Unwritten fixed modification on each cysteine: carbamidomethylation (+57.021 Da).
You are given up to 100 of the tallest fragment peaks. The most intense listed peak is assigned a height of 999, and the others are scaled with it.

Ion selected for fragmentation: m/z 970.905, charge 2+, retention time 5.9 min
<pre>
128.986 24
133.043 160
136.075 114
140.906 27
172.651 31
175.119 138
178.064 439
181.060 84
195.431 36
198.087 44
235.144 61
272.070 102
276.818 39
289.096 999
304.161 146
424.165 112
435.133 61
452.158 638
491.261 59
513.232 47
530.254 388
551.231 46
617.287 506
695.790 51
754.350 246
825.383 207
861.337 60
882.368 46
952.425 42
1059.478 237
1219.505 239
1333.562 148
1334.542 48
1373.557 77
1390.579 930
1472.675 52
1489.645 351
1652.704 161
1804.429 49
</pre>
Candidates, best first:
#1 CQYVGNCSFAHSPEER: 99%
Elemental formula: C80H117N25O28S2; Calculated mass: 1939.7941 Da; Share of listed intensity explained: 85%; Cleavages seen: 12 of 15; Residues the ladder does not order: C1-Q2, S8-F9, P13-E14
Assignments: y1 = 175.119, y2 = 304.161, y4 = 530.254, y5 = 617.287, y6 = 754.350, y7 = 825.383, y9 = 1059.478, y10 = 1219.505, y11 = 1333.562, y12 = 1390.579, y12^2 = 695.790, y13 = 1489.645, y14 = 1652.704, b2 = 289.096, b3 = 452.158, b4 = 551.231, y4-NH3 = 513.232, y12-NH3 = 1373.557, y15-NH3^2 = 882.368, b2-NH3 = 272.070, b3-NH3 = 435.133, a1 = 133.043, a3 = 424.165, imm. Y = 136.075

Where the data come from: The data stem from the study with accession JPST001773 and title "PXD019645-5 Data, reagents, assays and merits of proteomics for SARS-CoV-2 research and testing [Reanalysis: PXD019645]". Cell lysate digested and fractionated offline (about 48 fractions); fractions analysed by LC-MS/MS on an Orbitrap Fusion Lumos, processed with MaxQuant. Proteins were cut into peptides with trypsin. For these measurements the instrument was Orbitrap Fusion Lumos.